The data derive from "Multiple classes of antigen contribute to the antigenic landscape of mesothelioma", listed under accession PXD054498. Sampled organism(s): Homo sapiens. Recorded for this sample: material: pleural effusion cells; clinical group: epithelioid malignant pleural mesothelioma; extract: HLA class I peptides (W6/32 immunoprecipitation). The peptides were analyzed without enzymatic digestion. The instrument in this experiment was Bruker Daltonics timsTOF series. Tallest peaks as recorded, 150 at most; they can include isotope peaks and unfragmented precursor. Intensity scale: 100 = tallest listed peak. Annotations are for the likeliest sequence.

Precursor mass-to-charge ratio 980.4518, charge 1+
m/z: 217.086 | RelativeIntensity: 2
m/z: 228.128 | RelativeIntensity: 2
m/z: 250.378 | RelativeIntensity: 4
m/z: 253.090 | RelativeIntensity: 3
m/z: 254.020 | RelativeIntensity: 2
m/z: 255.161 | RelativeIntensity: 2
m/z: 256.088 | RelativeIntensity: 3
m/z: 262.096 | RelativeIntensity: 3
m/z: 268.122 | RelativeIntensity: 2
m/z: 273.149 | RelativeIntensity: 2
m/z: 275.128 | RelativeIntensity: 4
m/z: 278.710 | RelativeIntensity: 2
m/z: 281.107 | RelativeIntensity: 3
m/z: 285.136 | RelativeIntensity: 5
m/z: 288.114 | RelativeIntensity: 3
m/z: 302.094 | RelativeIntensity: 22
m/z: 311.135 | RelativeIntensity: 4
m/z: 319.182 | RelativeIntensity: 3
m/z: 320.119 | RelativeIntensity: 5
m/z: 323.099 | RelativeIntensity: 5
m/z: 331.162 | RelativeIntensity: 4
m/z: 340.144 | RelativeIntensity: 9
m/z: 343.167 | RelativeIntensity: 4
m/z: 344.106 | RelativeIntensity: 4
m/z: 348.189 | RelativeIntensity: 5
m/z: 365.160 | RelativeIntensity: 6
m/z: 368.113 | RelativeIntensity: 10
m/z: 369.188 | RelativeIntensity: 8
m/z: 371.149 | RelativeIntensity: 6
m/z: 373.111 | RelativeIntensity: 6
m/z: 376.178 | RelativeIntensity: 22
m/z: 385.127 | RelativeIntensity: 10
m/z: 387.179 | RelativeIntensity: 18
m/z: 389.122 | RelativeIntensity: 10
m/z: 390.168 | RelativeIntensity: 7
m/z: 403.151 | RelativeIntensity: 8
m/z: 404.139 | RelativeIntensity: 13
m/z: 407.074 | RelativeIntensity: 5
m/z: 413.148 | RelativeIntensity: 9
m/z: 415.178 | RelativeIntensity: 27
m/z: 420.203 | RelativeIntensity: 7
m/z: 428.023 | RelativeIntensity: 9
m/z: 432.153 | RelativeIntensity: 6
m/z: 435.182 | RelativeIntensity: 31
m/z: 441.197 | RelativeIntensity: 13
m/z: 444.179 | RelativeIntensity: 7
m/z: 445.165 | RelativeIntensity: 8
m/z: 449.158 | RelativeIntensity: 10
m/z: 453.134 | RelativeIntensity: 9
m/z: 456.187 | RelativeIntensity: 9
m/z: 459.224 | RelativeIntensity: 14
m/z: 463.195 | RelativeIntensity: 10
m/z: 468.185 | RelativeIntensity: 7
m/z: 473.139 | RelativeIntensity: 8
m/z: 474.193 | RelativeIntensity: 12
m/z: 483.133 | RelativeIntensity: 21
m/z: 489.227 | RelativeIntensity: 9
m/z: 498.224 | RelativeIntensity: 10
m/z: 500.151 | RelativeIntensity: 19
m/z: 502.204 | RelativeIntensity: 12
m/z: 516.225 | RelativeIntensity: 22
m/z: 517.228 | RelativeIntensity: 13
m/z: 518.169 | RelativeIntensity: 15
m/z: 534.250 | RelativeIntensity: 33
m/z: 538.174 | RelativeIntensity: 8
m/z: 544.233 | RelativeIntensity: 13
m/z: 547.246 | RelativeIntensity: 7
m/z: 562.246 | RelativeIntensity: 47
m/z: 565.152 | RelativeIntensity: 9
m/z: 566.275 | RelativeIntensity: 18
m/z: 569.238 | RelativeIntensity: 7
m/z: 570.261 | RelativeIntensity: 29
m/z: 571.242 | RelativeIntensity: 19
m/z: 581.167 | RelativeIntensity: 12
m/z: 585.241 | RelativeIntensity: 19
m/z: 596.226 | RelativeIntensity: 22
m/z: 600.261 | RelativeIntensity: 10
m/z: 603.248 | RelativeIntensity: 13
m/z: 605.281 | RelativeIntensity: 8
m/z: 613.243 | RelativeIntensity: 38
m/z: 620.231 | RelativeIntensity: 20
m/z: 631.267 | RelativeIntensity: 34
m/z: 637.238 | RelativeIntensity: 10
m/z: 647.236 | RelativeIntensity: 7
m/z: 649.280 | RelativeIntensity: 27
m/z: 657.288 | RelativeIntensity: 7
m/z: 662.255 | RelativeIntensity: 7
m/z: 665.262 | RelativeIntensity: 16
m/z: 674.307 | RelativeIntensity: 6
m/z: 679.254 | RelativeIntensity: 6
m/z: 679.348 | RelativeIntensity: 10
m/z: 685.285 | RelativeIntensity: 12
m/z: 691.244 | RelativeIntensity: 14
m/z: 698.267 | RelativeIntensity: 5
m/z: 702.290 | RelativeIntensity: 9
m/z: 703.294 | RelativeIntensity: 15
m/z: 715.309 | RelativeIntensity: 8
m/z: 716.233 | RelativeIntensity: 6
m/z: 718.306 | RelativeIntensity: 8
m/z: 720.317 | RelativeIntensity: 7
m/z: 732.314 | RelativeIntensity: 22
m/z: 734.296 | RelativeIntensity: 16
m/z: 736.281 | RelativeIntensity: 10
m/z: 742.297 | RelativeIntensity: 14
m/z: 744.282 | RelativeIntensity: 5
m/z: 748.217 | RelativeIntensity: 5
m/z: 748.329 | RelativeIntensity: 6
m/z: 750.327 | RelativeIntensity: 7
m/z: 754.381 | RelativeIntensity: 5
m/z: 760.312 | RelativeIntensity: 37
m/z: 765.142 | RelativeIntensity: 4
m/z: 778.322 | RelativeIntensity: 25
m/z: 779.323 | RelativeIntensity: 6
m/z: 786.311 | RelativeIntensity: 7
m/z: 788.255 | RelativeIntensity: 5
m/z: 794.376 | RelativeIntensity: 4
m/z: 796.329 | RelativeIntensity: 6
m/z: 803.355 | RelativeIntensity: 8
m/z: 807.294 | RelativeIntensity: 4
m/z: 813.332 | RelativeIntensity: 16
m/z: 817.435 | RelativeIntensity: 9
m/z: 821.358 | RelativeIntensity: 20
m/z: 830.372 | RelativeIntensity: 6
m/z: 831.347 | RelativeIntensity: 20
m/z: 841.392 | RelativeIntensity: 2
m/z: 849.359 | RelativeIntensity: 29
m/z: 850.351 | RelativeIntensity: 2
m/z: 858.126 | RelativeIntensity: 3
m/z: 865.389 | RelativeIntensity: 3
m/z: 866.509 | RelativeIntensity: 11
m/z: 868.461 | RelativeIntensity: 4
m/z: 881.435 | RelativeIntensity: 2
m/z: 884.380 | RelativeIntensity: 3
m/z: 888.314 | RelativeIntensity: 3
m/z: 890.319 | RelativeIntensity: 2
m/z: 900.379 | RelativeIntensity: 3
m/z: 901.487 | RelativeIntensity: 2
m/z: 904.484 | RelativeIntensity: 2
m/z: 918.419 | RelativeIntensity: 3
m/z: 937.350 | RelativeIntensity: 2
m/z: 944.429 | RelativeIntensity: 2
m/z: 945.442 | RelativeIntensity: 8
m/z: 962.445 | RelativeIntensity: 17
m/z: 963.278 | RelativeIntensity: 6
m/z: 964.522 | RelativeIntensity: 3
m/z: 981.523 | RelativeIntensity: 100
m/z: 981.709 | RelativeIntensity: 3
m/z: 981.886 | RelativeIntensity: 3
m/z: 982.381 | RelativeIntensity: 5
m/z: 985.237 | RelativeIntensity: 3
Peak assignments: 566.28 y5, 679.35 y6 +L, 794.38 y7 +D, 302.09 b3 +GED, 415.18 b4 +L, 562.25 b5 +F, 649.28 b6 +S, 778.32 b7 +E, 849.36 b8 +A, 544.23 b5-H2O, 631.27 b6-H2O, 760.31 b7-H2O, 831.35 b8-H2O, 387.18 a4, 534.25 a5, 750.33 a7, 821.36 a8, 962.45 precursor-H2O, 288.11 int SEA, 348.19 int LFS, 376.18 int DLF, 435.18 int FSEA, 779.32 b7 M+1, 850.35 b8 M+1
Sequences that fit:
1) GEDLFSEAL (confidence 99%)
Mass error: -5.4 ppm
Bonds covered: 7 of 8
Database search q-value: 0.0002
Species: Homo sapiens